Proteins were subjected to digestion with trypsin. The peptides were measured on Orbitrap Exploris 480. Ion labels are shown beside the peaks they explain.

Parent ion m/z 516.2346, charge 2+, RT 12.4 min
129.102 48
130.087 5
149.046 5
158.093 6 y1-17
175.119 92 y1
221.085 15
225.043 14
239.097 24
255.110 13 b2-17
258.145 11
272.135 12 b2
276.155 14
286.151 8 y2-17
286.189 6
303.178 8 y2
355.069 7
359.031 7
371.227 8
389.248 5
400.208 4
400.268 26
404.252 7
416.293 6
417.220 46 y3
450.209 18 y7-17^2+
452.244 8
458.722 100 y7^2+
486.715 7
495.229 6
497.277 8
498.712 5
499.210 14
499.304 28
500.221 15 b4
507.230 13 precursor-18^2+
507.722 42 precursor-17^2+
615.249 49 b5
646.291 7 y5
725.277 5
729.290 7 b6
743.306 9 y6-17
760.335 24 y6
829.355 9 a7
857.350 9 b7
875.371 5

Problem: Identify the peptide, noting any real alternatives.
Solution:
#1 DRNNDNQR: 0.99

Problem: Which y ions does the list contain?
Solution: y1, y2, y3, y5, y6 and y7.